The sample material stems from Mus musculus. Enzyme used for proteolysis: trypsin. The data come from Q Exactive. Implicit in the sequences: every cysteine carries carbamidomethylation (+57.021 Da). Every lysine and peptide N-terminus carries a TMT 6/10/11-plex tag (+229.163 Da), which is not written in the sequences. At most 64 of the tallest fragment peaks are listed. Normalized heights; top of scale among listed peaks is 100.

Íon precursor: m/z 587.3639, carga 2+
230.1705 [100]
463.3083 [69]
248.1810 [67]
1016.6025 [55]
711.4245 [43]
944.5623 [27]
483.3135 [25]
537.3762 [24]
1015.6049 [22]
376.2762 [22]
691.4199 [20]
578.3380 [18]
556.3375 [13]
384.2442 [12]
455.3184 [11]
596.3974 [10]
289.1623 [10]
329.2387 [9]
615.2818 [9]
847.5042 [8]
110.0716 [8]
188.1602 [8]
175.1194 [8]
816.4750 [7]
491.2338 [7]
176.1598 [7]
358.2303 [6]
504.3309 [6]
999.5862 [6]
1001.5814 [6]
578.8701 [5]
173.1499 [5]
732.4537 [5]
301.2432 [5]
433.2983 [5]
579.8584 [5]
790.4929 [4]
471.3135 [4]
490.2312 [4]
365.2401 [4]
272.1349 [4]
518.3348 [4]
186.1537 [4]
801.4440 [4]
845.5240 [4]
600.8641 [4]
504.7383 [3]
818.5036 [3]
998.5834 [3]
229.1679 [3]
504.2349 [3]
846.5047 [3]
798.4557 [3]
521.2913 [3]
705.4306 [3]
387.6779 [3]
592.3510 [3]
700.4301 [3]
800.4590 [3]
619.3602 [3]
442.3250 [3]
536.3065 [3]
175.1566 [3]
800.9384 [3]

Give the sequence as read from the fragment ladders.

The neutral mass of the precursor (m/z 587.3639, 2+) is 1172.713 Da.

y ladder, starting at 19.018 for water plus a proton, read from the C-terminus:
y1 376.2762: +357.2584 = K(+229.16)
y2 463.3083: +87.0321 = S
y3 578.3380: +115.0297 = D
y4 691.4199: +113.0819 = L/I
y5 790.4929: +99.0730 = V
y6 847.5042: +57.0113 = G
Subtracting the last y ion from MH+: 326.22 = P with the terminal +229.16

From a start of one proton (1.007), the b ions read from the N-terminal end:
b2 384.2442: +383.2369 = maybe G + P, after taking off the terminal +229.16; order not shown
b3 483.3135: +99.0693 = V
b4 596.3974: +113.0839 = L/I
b5 711.4245: +115.0271 = D
b6 798.4557: +87.0312 = S
Beyond the last b ion, up to the whole peptide (MH+, less water): 357.25 = K(+229.16)

The peptide PGVIDSK is the match, with a theoretical mass of 1172.717 Da. The ladders do not distinguish L from I.

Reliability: almost certain
Peak assignments:
y1	376.2762
y2	463.3083
y3	578.3380
y4	691.4199
y5	790.4929
y6	847.5042
b2	384.2442
b3	483.3135
b4	596.3974
b5	711.4245
b6	798.4557
a3	455.3184
whole tag	230.1705